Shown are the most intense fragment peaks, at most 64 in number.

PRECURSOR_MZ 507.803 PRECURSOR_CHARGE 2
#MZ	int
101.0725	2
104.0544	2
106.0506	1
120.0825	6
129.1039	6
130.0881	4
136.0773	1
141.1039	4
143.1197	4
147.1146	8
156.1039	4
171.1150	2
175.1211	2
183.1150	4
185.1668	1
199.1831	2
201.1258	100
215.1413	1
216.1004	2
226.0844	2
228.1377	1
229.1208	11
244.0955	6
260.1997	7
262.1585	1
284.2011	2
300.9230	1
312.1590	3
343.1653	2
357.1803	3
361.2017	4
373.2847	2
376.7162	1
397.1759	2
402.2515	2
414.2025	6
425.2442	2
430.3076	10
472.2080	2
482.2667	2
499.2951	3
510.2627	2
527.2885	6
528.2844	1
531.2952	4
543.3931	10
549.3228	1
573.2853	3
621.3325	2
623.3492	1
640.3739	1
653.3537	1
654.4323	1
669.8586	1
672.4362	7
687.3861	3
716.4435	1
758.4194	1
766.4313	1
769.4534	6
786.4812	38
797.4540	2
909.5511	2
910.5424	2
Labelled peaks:
mz,ion
147.1146,y1
260.1997,y2
373.2847,y3
430.3076,y4
543.3931,y5
672.4362,y6
786.4812,y7
229.1208,b2
343.1653,b3
472.2080,b4
129.1039,y1-H2O
130.0881,y1-NH3
654.4323,y6-H2O
769.4534,y7-NH3
201.1258,a2
143.1197,int. LG-CO
171.1150,int. LG
216.1004,int. NE-CO
226.0844,int. NE-H2O
228.1377,int. IN
244.0955,int. NE
284.2011,int. LGL
357.1803,int. INE
414.2025,int. NELG
ID: DINELGLIK [confident]
Molecular formula: C45H79N11O15
Monoisotopic mass: 1013.5757 Da
Bond coverage: 7 of 8
Order not shown by the fragments: D1-I2
Another precursor seems to contribute: LMHGLTLAGVELNR, 3+, precursor 508.62. Ions: y1 175.1211, y3 402.2515, y4 531.2952, b6 653.3537, y6 687.3861, y7 758.4194, b7 766.4313

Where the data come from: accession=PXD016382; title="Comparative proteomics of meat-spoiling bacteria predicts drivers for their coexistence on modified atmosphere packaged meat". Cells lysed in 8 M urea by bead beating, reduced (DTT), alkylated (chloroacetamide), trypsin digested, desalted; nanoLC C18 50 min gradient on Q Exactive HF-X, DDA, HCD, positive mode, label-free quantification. Experimental condition: material: bacterial cells; medium: meat simulation medium; time: exponential growth phase. The sample was digested using trypsin. Fragmentation was carried out by HCD, with Q Exactive HF-X as the instrument.